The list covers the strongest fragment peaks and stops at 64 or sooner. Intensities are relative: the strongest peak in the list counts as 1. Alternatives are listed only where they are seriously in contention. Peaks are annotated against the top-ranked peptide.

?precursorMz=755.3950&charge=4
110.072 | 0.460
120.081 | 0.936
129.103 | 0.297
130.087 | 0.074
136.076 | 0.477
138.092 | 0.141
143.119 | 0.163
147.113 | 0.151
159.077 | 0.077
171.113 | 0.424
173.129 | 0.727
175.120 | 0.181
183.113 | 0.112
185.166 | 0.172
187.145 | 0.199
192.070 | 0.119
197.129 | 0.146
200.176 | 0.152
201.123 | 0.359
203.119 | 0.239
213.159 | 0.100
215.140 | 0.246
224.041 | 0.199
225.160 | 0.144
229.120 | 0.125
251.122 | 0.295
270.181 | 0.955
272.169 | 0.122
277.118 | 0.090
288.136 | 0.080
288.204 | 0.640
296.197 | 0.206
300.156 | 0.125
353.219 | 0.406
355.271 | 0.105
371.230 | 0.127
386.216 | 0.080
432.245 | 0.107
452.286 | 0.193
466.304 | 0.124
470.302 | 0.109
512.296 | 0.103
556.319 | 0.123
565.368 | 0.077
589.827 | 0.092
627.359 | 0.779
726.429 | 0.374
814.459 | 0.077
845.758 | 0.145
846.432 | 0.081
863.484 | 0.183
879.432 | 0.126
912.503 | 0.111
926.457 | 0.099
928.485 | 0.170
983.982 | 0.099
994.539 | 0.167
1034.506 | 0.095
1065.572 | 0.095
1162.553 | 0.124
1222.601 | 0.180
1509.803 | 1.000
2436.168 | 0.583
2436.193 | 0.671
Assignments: 175.120 y1 | 272.169 y2 | 386.216 y3 | 556.319 y5 | 627.359 y6 | 726.429 y7 | 863.484 y8 | 432.245 y8^2 | 994.539 y9 | 1065.572 y10 | 589.827 y11^2 | 926.457 y17^2 | 983.982 y18^2 | 1034.506 y19^2 | 2436.193 y23 | 845.758 y24^3 | 879.432 y25^3 | 171.113 b2 | 270.181 b3 | 466.304 b5-H2O | 565.368 b6-H2O | 143.119 a2 | 300.156 internal DIA | 371.230 internal GVLT | 110.072 immonium H
Peptide matches:
1. IGVLTVLN[Ammonia-loss]GTTDEETAKDIAMHVAAVNPR (fair, 70%)
Measured neutral mass: 3017.551 Da

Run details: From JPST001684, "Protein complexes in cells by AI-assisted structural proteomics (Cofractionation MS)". Biological source: Bacillus subtilis subsp. subtilis str. 168. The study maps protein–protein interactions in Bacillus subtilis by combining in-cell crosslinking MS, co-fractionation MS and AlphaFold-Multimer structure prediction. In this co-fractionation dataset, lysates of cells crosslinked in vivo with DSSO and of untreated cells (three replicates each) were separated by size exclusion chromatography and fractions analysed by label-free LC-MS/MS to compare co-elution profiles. Sample details: strain: 168. Enzymatic digestion was performed using trypsin. The peptides were measured on Q Exactive.